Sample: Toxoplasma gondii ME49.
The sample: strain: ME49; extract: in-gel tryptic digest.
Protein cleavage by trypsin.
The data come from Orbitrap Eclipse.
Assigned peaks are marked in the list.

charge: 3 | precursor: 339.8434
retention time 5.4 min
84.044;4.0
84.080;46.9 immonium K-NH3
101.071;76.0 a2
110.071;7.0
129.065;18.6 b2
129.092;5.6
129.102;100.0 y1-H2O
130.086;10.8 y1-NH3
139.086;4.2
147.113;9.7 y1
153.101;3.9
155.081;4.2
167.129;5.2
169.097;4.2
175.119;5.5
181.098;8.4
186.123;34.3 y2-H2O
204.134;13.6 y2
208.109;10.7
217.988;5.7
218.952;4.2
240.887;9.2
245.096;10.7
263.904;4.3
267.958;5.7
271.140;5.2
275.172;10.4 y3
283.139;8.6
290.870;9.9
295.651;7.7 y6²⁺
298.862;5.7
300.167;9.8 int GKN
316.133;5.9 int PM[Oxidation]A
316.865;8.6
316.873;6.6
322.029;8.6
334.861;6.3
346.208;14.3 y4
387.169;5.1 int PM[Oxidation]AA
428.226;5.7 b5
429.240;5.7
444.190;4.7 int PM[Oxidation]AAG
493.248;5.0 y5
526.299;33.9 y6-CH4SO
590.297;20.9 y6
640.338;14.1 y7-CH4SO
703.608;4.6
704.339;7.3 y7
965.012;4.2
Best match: GAGKNPM[Oxidation]AAGK - 99%
Chemical formula: C41H72N14O14S; Monoisotopic mass: 1016.5073 Da; Precursor error: +1.0 ppm; Explained intensity: 72%; Protein match: Uncharacterized protein (TGME49_315610, A0A125YNL3); Residues: 70-80; Organism: Toxoplasma gondii; Order not fixed by the main ion series: G1-A2, G3-K4